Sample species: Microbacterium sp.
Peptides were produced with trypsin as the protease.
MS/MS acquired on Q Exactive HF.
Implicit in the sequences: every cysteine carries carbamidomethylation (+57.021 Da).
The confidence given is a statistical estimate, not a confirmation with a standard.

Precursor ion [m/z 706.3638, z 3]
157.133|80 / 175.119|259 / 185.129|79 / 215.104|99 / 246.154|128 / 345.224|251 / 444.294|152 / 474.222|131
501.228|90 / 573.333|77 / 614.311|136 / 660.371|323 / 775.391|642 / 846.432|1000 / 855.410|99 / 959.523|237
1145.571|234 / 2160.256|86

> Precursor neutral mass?
2116.070 Da, i.e. (m/z − 1.00728) × 3.

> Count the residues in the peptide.
21 residues in total.

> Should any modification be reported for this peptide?
Nope.

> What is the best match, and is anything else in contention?
ATEQALSATVDALADSEVVAR
Conf.: secure, 99%

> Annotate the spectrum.
846.43: y8
775.39: y7
660.37: y6
175.12: y1
345.22: y3
959.52: y9
1145.57: y11
444.29: y4
614.31: b6
246.15: y2
855.41: b9-18
501.23: b5
157.13: internal AL-28
185.13: internal AL
573.33: y5

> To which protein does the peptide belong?
Homoserine dehydrogenase (F6W70_06435, A0AAD3ZZJ3, Microbacterium maritypicum), residues 404 to 424 (other genes whose proteins hold it: 1).

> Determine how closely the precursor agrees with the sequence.
Compared with the calculated m/z (706.3622), the error amounts to +2.3 ppm.

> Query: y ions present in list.
y1, y2, y3, y4, y5, y6, y7, y8, y9 and y11.